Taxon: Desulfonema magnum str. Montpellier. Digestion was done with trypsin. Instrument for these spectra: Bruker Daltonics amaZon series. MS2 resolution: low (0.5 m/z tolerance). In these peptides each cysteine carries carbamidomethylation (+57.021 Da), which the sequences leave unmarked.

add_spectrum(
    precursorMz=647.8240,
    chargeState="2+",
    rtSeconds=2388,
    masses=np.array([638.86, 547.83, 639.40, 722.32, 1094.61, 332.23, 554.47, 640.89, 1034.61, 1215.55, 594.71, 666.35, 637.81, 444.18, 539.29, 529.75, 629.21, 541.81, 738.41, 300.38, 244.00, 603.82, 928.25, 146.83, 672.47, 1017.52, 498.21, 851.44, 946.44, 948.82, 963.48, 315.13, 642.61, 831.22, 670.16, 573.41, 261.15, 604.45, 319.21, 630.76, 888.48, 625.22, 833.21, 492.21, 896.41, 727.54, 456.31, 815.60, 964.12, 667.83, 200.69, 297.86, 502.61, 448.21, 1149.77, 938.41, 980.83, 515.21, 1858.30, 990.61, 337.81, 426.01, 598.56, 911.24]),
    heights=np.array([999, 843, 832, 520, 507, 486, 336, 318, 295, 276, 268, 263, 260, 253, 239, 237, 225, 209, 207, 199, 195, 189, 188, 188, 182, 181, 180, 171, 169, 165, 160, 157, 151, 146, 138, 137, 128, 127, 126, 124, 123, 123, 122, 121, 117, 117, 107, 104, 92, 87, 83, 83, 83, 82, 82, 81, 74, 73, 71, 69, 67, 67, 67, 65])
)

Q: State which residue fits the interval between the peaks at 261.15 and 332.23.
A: A residue mass of 71.04, that of alanine (A), matches the observed gap of 71.08.

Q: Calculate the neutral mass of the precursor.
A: A neutral mass of 1293.633 Da follows from (m/z − 1.00728) × 2.

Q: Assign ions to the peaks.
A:
* 261.15 = y2
* 332.23 = y3
* 722.32 = y6
* 851.44 = y7
* 1094.61 = y9
* 547.83 = y9^2
* 598.56 = y10^2
* 315.13 = b3
* 444.18 = b4
* 573.41 = b5
* 963.48 = b8
* 1034.61 = b9
* 244.00 = y2-NH3
* 670.16 = b6-NH3
* 946.44 = b8-NH3
* 1017.52 = b9-NH3
* 638.86 = precursor-H2O^2

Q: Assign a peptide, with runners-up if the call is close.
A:
  VTNEENYIANK [0.99]

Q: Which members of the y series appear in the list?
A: y2, y3, y6, y7, y9 and y10.